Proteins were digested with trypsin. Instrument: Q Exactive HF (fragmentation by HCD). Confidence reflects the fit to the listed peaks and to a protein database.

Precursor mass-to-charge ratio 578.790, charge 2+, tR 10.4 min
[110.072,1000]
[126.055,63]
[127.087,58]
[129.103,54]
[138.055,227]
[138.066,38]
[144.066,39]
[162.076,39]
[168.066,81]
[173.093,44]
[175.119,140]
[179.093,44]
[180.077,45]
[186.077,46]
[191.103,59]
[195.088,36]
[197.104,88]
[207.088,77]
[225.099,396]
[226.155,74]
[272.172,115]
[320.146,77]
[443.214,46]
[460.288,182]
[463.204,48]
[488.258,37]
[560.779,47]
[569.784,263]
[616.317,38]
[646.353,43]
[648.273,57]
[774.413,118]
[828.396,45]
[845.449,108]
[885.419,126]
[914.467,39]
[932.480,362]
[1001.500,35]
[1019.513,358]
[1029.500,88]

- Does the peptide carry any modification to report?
  No reportable modification.

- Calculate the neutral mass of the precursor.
  It is 1155.565 Da, since (m/z − 1.00728) × 2 gives that value.

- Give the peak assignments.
  y1 +R	175.119
y4 +TLA	460.288
y6 +AD	646.353
y8 +GA	774.413
y9 +A	845.449
y10 +S	932.480
y11 +S	1019.513
b2 +HS	225.099
y10-H2O	914.467
y11-H2O	1001.500
b2-H2O	207.088
a2	197.104
precursor-H2O^2	569.784
H immonium	110.072

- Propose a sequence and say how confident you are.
  HSSAGAADTLAR
Confidence: 0.99

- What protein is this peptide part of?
  Aspartate carbamoyltransferase (pyrB, A0A0S4KWV7), residues 109 to 120.

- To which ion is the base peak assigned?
  What appears at m/z 110.072 is H immonium, namely the immonium ion of histidine.

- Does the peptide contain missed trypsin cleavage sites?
  No site was missed.